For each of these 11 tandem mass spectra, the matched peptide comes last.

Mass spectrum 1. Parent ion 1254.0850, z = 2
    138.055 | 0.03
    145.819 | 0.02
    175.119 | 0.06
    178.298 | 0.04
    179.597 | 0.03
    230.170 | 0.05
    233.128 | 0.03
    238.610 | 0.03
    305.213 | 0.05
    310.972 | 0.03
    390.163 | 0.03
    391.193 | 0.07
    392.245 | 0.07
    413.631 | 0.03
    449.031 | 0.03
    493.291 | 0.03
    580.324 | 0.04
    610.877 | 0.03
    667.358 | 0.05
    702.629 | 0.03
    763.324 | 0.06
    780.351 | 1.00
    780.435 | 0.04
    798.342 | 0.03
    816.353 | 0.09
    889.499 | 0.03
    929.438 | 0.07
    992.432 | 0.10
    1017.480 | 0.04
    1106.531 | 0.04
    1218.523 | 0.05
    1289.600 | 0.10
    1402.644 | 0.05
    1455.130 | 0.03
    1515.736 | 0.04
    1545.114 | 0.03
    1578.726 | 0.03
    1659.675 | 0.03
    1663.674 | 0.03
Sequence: [+304.2071]-STSSC[+45.9877]ISSDALLPDPYESER
How sure: 0.90
Next best: none found
Annotated peaks:
- 175.119: y1
- 305.213: intact tag
- 390.163: int(PYE)
- 391.193: y3
- 392.245: b1
- 493.291: b2
- 580.324: b3
- 667.358: b4
- 763.324: y6-17
- 780.351: y6
- 798.342: b5-18
- 816.353: b5
- 929.438: b6
- 992.432: y8
- 1218.523: b9
- 1402.644: b11
- 1515.736: b12
- 1578.726: y14

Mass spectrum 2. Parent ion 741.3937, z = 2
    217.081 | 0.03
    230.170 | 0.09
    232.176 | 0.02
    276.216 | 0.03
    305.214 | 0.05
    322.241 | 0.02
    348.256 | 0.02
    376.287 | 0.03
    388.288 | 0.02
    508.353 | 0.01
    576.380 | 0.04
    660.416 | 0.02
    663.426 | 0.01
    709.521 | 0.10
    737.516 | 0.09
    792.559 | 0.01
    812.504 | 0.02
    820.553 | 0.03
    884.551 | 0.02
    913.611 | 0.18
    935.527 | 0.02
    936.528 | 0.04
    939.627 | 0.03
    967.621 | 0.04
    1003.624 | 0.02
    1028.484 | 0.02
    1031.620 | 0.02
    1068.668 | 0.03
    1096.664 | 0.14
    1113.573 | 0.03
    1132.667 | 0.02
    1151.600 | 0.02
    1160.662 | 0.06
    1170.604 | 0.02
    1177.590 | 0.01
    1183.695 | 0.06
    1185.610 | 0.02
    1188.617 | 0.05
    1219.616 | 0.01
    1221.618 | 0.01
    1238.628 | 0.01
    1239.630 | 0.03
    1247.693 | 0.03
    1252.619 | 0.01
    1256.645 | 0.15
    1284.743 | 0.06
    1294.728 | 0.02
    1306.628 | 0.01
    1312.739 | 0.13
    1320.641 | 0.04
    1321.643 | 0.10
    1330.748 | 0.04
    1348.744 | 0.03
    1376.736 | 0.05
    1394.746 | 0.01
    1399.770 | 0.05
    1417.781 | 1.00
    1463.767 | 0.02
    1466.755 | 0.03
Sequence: (tmtpro)-K(tmtpro)M(ox)FESES
How sure: 0.90
Next best: none found
Modified residues: a TMTpro tag on the N-terminus, a TMTpro tag on K1 and oxidation on M2
Mass error: -0.0 ppm
Annotated peaks:
- 217.081: y2-18
- 305.214: intact tag
- 709.521: a1
- 737.516: b1
- 820.553: b2-64
- 884.551: b2
- 967.621: b3-64
- 1003.624: a3
- 1031.620: b3
- 1096.664: b4-64
- 1132.667: a4
- 1160.662: b4
- 1183.695: b5-64
- 1247.693: b5
- 1312.739: b6-64
- 1348.744: a6
- 1376.736: b6

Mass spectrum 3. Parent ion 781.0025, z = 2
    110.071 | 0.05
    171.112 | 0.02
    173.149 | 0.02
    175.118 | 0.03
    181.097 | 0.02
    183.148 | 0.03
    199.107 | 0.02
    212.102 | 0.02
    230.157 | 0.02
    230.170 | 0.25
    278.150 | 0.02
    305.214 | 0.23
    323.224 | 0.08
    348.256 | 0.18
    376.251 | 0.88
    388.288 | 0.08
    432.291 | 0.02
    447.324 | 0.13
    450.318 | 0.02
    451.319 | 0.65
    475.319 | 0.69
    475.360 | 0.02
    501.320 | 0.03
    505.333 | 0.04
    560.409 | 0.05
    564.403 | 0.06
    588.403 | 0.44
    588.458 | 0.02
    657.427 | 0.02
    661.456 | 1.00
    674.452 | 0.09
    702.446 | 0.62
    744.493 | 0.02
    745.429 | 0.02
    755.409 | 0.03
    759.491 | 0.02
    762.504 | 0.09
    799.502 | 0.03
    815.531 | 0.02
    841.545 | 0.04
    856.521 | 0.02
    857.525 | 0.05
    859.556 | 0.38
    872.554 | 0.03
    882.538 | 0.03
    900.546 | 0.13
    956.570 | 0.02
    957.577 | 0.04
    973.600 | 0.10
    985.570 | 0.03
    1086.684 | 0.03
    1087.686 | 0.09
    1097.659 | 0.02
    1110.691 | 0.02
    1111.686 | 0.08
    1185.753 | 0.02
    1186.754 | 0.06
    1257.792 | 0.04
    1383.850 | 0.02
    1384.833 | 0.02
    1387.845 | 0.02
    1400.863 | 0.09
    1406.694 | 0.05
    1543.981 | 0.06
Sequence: (tmtpro)-AVLNPTPIK(tmtpro)
How sure: 0.99
Next best: none found
Modified residues: a TMTpro tag on the N-terminus and a TMTpro tag on K9
Mass error: +0.5 ppm
Annotated peaks:
- 171.112: int(PT-28)
- 181.097: int(PT-18)
- 199.107: int(PT)
- 212.102: int(NP)
- 305.214: intact tag
- 348.256: a1
- 376.251: b1
- 447.324: a2
- 451.319: y1
- 475.319: b2
- 560.409: a3
- 564.403: y2
- 588.403: b3
- 661.456: y3
- 674.452: a4
- 702.446: b4
- 744.493: y4-18
- 762.504: y4
- 799.502: b5
- 841.545: y5-18
- 859.556: y5
- 872.554: a6
- 882.538: b6-18
- 900.546: b6
- 956.570: y6-17
- 973.600: y6
- 1086.684: y7
- 1110.691: b8
- 1185.753: y8

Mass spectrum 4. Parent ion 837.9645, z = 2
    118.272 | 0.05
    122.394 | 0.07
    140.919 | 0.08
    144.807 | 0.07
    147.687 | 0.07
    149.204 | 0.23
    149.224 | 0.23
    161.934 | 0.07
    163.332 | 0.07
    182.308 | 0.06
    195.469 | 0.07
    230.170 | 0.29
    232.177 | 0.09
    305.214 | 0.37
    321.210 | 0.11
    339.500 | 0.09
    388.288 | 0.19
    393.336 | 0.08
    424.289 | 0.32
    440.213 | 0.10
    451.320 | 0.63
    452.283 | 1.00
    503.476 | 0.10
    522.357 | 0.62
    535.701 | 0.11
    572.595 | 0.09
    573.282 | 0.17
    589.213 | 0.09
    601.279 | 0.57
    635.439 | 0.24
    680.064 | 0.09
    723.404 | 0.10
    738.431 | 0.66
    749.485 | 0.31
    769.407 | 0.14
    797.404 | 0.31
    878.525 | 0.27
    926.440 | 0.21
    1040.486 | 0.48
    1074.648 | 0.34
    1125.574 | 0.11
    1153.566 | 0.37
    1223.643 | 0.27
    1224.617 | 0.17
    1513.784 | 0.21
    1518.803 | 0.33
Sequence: [+304.2071]-FC[+45.9877]PVENIAK[+304.2071]
How sure: 0.90
Next best: none found
Annotated peaks:
- 305.214: intact tag
- 424.289: a1
- 440.213: int(PVEN)
- 451.320: y1
- 452.283: b1
- 522.357: y2
- 573.282: a2
- 601.279: b2
- 635.439: y3
- 749.485: y4
- 769.407: a4
- 797.404: b4
- 878.525: y5
- 926.440: b5
- 1040.486: b6
- 1074.648: y7
- 1125.574: a7
- 1153.566: b7
- 1223.643: y8
- 1224.617: b8

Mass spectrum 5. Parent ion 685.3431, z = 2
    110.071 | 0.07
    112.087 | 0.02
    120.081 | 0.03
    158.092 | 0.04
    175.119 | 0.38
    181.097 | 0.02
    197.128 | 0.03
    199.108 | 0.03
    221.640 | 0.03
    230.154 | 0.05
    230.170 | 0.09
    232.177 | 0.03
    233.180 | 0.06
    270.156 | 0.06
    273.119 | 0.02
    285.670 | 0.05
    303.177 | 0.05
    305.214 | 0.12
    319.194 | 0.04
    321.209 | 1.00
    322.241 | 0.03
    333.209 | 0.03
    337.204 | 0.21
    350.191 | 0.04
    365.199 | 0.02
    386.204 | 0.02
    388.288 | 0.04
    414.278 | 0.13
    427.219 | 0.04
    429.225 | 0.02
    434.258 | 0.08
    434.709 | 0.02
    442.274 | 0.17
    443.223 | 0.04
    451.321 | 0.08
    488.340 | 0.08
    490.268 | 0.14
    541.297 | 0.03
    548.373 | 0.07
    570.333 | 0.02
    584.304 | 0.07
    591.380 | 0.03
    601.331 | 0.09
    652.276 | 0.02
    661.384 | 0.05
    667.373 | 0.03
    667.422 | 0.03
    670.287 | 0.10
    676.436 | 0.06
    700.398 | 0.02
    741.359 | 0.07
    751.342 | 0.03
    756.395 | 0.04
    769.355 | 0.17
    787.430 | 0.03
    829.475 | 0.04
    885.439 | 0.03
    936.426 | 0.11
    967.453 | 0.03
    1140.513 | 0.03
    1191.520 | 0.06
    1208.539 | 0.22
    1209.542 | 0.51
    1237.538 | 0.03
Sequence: [+304.2071]-EC[+45.9877]SVPTLDR
How sure: 0.90
Next best: none found
Annotated peaks:
- 112.087: imm(R-17)
- 158.092: y1-17
- 175.119: y1
- 273.119: y2-17
- 305.214: intact tag
- 386.204: y3-17
- 427.219: int(PTLD)
- 434.258: b1
- 584.304: y5-17
- 601.331: y5
- 652.276: b3-18
- 670.287: b3
- 700.398: y6
- 741.359: a4
- 751.342: b4-18
- 769.355: b4
- 787.430: y7
- 936.426: y8
- 967.453: b6

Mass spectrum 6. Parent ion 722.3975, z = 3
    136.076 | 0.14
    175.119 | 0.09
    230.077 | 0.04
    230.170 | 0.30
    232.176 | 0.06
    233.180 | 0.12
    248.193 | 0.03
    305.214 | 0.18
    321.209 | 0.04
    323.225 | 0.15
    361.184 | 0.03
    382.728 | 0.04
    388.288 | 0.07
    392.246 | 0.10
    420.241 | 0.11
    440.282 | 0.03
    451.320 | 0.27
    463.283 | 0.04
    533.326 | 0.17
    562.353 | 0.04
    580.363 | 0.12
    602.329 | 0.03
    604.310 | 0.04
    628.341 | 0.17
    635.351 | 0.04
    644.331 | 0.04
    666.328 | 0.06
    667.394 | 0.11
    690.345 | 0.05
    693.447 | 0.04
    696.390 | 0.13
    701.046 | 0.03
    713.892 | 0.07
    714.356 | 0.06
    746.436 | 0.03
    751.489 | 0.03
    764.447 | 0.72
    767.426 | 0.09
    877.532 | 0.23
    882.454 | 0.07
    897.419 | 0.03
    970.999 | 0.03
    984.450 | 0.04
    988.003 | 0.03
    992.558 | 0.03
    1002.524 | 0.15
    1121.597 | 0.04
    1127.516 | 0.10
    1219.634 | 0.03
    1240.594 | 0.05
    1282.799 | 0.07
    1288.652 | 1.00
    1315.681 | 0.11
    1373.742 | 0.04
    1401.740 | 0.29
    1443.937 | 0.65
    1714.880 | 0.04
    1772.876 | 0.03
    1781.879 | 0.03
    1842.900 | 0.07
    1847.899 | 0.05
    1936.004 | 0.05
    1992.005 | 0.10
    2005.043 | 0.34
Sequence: [+304.2071]-SAC[+45.9877]K[+304.2071]EDIPSEK[+304.2071]
How sure: 0.90
Next best: none found
Annotated peaks:
- 305.214: intact tag
- 382.728: y4^2
- 392.246: b1
- 451.320: y1
- 463.283: b2
- 562.353: y2-18
- 580.363: y2
- 667.394: y3
- 746.436: y4-18
- 764.447: y4
- 877.532: y5
- 992.558: y6
- 1121.597: y7
- 1288.652: b6
- 1373.742: a7
- 1401.740: b7

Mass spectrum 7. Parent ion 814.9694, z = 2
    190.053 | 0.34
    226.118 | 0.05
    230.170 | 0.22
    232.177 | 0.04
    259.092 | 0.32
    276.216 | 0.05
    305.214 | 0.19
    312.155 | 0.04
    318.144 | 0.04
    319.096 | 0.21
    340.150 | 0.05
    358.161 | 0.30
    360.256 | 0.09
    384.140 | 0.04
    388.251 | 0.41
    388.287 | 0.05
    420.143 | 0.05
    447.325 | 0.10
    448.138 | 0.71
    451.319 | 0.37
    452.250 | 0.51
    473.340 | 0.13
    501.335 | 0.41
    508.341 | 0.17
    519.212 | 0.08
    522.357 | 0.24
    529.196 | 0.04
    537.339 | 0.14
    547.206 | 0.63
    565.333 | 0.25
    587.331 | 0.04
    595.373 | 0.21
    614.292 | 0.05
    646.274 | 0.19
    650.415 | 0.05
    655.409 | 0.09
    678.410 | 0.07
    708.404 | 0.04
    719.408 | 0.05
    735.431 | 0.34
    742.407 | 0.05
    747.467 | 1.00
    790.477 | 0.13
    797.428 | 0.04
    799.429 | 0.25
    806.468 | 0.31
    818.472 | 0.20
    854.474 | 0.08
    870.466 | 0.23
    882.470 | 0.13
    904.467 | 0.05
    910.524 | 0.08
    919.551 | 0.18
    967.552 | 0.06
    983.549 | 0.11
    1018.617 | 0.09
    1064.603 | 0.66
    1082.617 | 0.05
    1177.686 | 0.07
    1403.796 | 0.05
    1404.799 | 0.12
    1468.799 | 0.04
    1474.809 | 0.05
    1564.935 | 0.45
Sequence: (tmtpro)-M(ox)IPGYPQAK(tmtpro)
How sure: 0.99
Next best: none found
Modified residues: a TMTpro tag on the N-terminus, oxidation on M1 and a TMTpro tag on K9
Mass error: -0.6 ppm
Annotated peaks:
- 305.214: intact tag
- 318.144: int(PGY)
- 451.319: y1
- 452.250: b1
- 501.335: b2-64
- 522.357: y2
- 537.339: a2
- 565.333: b2
- 614.292: int(PGYPQA)
- 650.415: y3
- 655.409: b4-64
- 719.408: b4
- 747.467: y4
- 818.472: b5-64
- 854.474: a5
- 882.470: b5
- 910.524: y5
- 967.552: y6
- 1064.603: y7
- 1177.686: y8

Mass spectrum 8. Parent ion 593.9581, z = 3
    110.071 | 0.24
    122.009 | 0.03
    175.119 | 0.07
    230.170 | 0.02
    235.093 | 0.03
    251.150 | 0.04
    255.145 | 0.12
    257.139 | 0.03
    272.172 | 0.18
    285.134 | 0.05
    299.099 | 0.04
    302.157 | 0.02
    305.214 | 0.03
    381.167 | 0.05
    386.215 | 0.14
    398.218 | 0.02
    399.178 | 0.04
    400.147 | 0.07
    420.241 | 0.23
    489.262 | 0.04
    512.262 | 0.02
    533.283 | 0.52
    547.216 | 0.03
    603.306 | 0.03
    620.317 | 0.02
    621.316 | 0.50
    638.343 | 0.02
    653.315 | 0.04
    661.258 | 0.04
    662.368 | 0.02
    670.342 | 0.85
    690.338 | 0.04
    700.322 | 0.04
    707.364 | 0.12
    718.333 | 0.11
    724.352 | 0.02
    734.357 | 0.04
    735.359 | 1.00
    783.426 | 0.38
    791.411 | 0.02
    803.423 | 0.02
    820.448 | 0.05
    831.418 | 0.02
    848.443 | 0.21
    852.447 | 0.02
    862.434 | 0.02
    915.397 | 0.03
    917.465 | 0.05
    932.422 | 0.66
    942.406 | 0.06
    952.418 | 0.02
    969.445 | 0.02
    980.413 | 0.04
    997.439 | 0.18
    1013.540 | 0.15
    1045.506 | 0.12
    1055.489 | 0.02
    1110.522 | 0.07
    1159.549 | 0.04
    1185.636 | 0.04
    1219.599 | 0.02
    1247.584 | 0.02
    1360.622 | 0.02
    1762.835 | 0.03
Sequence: [+304.2071]-DSNNLC[+45.9877]LHFNPR
How sure: 0.90
Next best: none found
Annotated peaks:
- 110.071: imm(H)
- 175.119: y1
- 251.150: int(LH)
- 255.145: y2-17
- 257.139: int(HF-28)
- 272.172: y2
- 285.134: int(HF)
- 305.214: intact tag
- 386.215: y3
- 398.218: int(LHF)
- 399.178: int(HFN)
- 400.147: int(C[+45.9877]LH)
- 420.241: b1
- 489.262: b2-18
- 512.262: int(LHFN)
- 533.283: y4
- 547.216: int(C[+45.9877]LHF)
- 603.306: b3-18
- 621.316: b3
- 653.315: y5-17
- 670.342: y5
- 707.364: a4
- 718.333: b4-17
- 735.359: b4
- 783.426: y6
- 820.448: a5
- 831.418: b5-17
- 848.443: b5
- 915.397: y7-17
- 932.422: y7
- 969.445: a6
- 980.413: b6-17
- 997.439: b6
- 1045.506: y8
- 1110.522: b7
- 1159.549: y9
- 1247.584: b8
- 1360.622: y11

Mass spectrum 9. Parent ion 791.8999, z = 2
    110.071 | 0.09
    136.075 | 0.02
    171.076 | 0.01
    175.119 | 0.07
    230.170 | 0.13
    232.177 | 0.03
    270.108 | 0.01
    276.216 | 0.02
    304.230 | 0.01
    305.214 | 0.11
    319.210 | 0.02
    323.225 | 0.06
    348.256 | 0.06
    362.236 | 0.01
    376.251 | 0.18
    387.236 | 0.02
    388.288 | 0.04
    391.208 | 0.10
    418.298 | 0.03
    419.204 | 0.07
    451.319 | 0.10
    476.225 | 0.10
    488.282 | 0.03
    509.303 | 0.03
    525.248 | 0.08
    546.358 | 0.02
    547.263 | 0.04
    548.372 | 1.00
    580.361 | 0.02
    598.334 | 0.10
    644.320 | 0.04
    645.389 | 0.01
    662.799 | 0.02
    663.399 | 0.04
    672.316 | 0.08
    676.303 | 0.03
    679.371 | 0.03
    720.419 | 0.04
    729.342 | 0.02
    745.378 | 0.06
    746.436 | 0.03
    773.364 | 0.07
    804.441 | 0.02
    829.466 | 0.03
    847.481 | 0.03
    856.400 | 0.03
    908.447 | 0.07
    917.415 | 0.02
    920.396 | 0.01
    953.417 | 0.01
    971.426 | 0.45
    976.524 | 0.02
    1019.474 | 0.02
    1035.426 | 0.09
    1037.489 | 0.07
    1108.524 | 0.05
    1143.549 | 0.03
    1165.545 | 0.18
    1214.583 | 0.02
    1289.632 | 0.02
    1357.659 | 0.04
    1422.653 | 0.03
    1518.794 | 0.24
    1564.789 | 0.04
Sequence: [+304.2071]-AC[+45.9877]FTM[+15.9949]DPK[+304.2071]
How sure: 0.90
Next best: none found
Annotated peaks:
- 305.214: intact tag
- 348.256: a1
- 376.251: b1
- 451.319: y1
- 525.248: b2
- 548.372: y2
- 644.320: a3
- 645.389: y3-18
- 663.399: y3
- 672.316: b3
- 746.436: y4-64
- 773.364: b4
- 847.481: y5-64
- 856.400: b5-64
- 920.396: b5
- 971.426: b6-64
- 1035.426: b6
- 1143.549: y7-64

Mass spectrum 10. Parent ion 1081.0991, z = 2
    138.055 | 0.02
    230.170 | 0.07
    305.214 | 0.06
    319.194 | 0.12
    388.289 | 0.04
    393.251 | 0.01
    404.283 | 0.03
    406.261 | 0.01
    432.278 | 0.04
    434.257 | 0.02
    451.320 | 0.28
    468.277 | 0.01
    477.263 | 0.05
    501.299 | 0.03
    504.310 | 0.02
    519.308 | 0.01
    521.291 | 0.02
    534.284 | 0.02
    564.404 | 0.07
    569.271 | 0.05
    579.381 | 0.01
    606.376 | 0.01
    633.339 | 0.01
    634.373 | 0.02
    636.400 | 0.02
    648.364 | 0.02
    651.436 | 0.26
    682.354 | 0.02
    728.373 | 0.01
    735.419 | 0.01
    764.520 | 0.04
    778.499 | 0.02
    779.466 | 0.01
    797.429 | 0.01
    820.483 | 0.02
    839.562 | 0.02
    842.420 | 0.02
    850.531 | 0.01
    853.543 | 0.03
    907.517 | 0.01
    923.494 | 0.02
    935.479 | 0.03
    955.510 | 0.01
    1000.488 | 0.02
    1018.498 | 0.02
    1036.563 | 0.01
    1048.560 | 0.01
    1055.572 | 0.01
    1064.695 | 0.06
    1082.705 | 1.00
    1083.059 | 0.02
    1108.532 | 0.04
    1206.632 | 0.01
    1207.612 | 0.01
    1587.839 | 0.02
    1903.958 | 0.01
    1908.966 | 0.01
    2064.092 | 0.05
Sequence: (tmtpro)-QASGFQLFASPSGQK(tmtpro)
How sure: 0.90
Next best: none found
Modified residues: a TMTpro tag on the N-terminus and a TMTpro tag on K15
Mass error: +0.6 ppm
Annotated peaks:
- 305.214: intact tag
- 451.320: y1
- 504.310: b2
- 579.381: y2
- 636.400: y3
- 648.364: b4
- 820.483: y5
- 907.517: y6
- 923.494: b6

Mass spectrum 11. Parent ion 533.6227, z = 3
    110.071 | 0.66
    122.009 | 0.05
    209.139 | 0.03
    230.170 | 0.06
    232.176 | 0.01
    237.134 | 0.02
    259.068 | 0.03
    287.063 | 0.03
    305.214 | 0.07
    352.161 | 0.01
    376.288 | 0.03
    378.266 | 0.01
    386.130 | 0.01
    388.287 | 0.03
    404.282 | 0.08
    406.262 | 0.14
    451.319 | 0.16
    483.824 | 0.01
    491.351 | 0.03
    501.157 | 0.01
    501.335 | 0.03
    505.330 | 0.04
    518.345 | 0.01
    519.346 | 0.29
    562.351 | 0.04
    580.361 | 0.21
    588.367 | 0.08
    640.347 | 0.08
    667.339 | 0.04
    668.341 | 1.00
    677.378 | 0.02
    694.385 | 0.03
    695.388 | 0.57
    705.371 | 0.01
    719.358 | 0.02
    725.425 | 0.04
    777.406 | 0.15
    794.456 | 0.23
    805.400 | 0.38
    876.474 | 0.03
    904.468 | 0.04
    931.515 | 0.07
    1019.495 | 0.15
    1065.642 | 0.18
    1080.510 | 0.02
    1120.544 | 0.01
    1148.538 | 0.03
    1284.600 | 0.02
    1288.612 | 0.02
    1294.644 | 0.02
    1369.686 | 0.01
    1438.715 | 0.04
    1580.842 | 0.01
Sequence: [+304.2071]-TIC[+45.9877]HVDEK[+304.2071]
How sure: 0.90
Next best: none found
Annotated peaks:
- 110.071: imm(H)
- 209.139: int(HV-28)
- 237.134: int(HV)
- 259.068: int(C[+45.9877]H-28)
- 287.063: int(C[+45.9877]H)
- 305.214: intact tag
- 352.161: int(HVD)
- 378.266: a1
- 386.130: int(C[+45.9877]HV)
- 406.262: b1
- 451.319: y1
- 491.351: a2
- 501.157: int(C[+45.9877]HVD)
- 501.335: b2-18
- 519.346: b2
- 562.351: y2-18
- 580.361: y2
- 640.347: a3
- 668.341: b3
- 677.378: y3-18
- 695.388: y3
- 777.406: a4
- 794.456: y4
- 805.400: b4
- 876.474: a5
- 904.468: b5
- 931.515: y5
- 1019.495: b6
- 1080.510: y6
- 1120.544: a7
- 1148.538: b7

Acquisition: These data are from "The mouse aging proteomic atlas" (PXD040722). This one is from Mus musculus. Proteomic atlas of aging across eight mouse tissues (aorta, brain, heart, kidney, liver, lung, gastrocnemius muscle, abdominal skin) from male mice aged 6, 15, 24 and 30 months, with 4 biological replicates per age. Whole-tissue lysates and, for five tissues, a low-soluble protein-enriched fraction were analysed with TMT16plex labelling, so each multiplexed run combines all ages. The proteins underwent trypsin digestion. Acquisition was done on Orbitrap Fusion Lumos.